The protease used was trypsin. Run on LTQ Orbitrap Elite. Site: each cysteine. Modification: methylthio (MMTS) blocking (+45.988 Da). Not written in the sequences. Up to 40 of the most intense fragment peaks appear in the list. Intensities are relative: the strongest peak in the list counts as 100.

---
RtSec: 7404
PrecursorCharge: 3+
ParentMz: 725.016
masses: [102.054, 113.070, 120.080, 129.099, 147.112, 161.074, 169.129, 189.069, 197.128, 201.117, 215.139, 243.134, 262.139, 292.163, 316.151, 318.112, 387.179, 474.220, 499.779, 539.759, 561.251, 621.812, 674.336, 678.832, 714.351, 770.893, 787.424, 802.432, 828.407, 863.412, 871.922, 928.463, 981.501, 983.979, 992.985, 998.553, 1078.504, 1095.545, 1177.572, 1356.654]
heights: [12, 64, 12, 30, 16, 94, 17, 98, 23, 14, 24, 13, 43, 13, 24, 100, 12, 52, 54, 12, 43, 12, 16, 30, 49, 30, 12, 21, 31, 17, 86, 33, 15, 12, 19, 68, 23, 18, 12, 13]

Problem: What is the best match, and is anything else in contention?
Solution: GMELSDLANFNGHLLSPDDK, high, 90%

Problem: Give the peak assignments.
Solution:
- 318.112: b3
- 189.069: b2
- 161.074: a2
- 871.922: y16 2+
- 474.220: y4
- 714.351: y13 2+
- 262.139: y2
- 561.251: y5
- 928.463: y17 2+
- 828.407: y15 2+
- 678.832: y12 2+
- 770.893: y14 2+
- 215.139: internal-EL-CO
- 316.151: internal-LSD
- 992.985: y18 2+
- 1095.545: y10
- 863.412: y16-NH3 2+
- 674.336: y6
- 147.112: y1
- 981.501: y9
- 1356.654: y12
- 243.134: internal-EL
- 539.759: y10-NH3 2+
- 621.812: y11 2+
- 120.080: imm(F)
- 983.979: y18-H2O 2+
- 102.054: imm(E)
- 787.424: y7
Likely co-fragmented peptide: YKPEMPFGQVPVLEIDGQK [z=3] - b2 292.163, y7 802.432, y9 998.553, b9 1078.504, b10 1177.572